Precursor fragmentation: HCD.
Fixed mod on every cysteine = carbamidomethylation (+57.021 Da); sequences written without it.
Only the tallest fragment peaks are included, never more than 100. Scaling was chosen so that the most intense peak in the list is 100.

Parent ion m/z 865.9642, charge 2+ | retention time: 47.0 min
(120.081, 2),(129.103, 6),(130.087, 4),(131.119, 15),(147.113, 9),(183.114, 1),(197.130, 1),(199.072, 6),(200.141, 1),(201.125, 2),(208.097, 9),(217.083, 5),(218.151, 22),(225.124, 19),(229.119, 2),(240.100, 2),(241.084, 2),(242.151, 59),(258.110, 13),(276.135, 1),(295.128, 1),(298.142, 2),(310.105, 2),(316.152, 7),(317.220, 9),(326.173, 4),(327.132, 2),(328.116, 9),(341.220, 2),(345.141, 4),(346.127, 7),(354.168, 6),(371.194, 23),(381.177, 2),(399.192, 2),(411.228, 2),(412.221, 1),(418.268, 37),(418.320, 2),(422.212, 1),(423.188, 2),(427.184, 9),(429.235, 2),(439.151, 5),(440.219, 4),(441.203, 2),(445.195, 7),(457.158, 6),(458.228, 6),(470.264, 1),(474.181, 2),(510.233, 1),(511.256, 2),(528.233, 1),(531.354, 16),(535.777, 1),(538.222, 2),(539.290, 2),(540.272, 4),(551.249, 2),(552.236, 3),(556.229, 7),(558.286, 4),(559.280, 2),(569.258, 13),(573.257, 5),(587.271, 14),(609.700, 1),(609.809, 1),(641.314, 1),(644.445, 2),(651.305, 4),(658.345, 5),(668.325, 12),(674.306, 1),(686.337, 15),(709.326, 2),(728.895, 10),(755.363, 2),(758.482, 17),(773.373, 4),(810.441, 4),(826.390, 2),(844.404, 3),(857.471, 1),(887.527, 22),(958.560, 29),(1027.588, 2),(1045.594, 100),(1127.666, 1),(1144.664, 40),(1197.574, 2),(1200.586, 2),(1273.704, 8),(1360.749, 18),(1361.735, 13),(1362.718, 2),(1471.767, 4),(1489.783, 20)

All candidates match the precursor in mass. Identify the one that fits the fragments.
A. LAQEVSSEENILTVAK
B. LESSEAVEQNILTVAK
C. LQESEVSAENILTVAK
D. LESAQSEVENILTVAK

Answer C: LQESEVSAENILTVAK.

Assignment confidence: 0.99
Annotated peaks: {"y1-H2O+": 129.10, "y1-NH3+": 130.09, "y1+": 147.11, "internal ES-H2O": 199.07, "y2-H2O+": 200.14, "y2-NH3+": 201.13, "internal ES": 217.08, "y2+": 218.15, "b2-NH3+": 225.12, "internal EV": 229.12, "internal QE-H2O": 240.10, "b2+": 242.15, "internal QE": 258.11, "internal SEV-H2O": 298.14, "internal SEV": 316.15, "y3+": 317.22, "internal QES-H2O": 327.13, "internal ESE-H2O": 328.12, "internal NIL": 341.22, "internal QES": 345.14, "internal ESE": 346.13, "b3-NH3+": 354.17, "b3+": 371.19, "y4+": 418.27, "b4-H2O+": 440.22, "b4-NH3+": 441.20, "internal ESEV": 445.20, "b4+": 458.23, "internal ENIL": 470.26, "y5+": 531.35, "b5-H2O+": 569.26, "b5+": 587.27, "y6+": 644.45, "a6+": 658.35, "b6-H2O+": 668.33, "b6+": 686.34, "b7-H2O+": 755.36, "y7+": 758.48, "b7+": 773.37, "b8-H2O+": 826.39, "b8+": 844.40, "y8+": 887.53, "y9+": 958.56, "y10-H2O+": 1027.59, "y10+": 1045.59, "y11+": 1144.66, "b11+": 1200.59, "y12+": 1273.70, "y13+": 1360.75, "y14-H2O+": 1471.77, "y14+": 1489.78}